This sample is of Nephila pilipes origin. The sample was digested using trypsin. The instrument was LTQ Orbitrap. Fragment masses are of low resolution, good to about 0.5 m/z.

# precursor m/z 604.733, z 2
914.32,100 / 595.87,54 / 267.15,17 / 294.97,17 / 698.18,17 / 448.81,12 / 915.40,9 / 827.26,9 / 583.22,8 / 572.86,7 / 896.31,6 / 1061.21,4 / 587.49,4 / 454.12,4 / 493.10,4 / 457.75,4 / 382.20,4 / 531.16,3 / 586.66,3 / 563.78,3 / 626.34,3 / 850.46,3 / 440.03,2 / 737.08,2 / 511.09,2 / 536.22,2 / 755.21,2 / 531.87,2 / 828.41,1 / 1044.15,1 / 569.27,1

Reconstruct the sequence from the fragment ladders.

Neutral mass 1207.451 Da (precursor m/z 604.733, 2+).

y-ion ladder, read starting at the C-terminus, from H2O plus a proton (19.018):
y? 454.12: +435.10 = a gap, not read here
y? 583.22: +129.10 = E
y? 698.18: +114.96 = D
y? 827.26: +129.08 = E
y? 914.32: +87.06 = S
Delta mass, final y ion to intact peptide (MH+): 294.14 = perhaps F + F, or F + M(+15.99), or M + Y, or M(+15.99) + M(+15.99) (order unknown)

b series read N-terminus first; origin at a proton (1.007):
b2 294.97: +293.96 = perhaps F + F, or F + M(+15.99), or M + Y, or M(+15.99) + M(+15.99) (order unknown)
b3 382.20: +87.23 = S
b5 626.34: +244.14 = perhaps D + E, or F + P, or L/I + M, or M(+15.99) + P (order unknown)
b6 755.21: +128.87 = E
The gap from the last b ion to the whole peptide (MH+, less water) is 435.24, which corresponds to a gap, not read here

Putting the steps together: {293.96}SEDE{435.10}. This is not a full sequence.

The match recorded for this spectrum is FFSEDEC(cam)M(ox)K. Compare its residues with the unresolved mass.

293.96: FF, 294.137 by calculation
435.10: C(cam)M(ox)K, 435.161 by calculation
Total: 1207.453 Da calculated, 1207.451 Da from the precursor.

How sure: 99%
Ions assigned: a2 (267.15), b2 (294.97), b3 (382.20), y7-H2O 2+ (448.81), y3 (454.12), y7 2+ (457.75), b4-H2O (493.10), y8 2+ (531.16), y4 (583.22), precursor-H2O 2+ (595.87), b5 (626.34), y5 (698.18), b6 (755.21), y6 (827.26), y6 isotope (828.41), y7-H2O (896.31), y7 (914.32), y7 isotope (915.40)